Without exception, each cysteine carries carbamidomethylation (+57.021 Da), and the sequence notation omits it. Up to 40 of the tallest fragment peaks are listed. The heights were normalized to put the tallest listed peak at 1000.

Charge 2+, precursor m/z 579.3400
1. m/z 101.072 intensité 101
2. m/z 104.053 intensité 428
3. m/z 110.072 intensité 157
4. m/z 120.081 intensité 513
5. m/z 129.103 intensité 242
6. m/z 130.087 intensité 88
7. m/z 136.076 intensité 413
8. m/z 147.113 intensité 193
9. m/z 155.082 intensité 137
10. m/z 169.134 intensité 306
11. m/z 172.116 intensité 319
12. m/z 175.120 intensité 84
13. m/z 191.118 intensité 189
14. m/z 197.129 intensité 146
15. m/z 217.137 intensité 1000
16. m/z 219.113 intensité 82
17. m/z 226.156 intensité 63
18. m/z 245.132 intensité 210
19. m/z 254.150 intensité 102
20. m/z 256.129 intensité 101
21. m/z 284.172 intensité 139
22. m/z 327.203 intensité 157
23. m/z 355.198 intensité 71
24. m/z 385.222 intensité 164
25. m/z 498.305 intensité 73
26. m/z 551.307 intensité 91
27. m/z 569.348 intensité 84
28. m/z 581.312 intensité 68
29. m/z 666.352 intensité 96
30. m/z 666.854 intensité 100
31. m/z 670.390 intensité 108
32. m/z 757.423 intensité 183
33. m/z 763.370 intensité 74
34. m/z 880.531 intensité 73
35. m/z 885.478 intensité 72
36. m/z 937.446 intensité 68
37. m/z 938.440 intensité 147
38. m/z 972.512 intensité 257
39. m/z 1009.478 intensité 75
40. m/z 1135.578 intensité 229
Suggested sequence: RIVPEITAMK
Match confidence: 60%
Other candidates: nothing close
Measured neutral mass: 1156.665 Da
Peaks accounted for: 104.05 is immonium M, 129.10 is y1-H2O, 130.09 is y1-NH3, 147.11 is y1, 880.53 is b8

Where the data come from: The sample derives from Mus musculus. Conditions of this sample: genotype: wild type; health: healthy. Digestion protease: trypsin. The mass spectrometer used was Q Exactive HF-X, with HCD as the fragmentation method.